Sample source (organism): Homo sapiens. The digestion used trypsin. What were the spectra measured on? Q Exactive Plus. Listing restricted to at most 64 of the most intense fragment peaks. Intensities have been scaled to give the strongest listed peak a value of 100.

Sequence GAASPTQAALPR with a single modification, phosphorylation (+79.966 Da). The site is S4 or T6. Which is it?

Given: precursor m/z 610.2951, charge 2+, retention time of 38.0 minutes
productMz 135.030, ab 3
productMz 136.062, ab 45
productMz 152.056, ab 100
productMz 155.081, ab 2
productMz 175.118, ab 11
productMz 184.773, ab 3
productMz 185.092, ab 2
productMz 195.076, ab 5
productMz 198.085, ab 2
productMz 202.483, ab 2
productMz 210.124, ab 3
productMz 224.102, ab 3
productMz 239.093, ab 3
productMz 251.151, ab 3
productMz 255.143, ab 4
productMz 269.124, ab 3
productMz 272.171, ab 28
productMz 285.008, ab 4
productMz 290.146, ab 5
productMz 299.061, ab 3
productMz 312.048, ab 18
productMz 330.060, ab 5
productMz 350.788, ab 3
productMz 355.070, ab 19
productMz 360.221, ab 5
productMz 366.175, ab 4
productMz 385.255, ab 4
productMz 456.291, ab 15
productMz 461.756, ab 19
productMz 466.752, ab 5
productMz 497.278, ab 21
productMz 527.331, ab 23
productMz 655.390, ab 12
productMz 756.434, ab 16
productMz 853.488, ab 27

The ions y7 at 756.434 and y8 at 853.488 fit S4 and not T6. The modification is on S4: GAAS[Phospho]PTQAALPR.

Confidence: 99%
Assigned peaks:
272.17: y2
853.49: y8
527.33: y5
497.28: y10-98^2
461.76: y9-98^2
756.43: y7
456.29: y4
655.39: y6
175.12: y1
385.26: y3
366.18: b5-98
255.14: y2-17
269.12: b4-98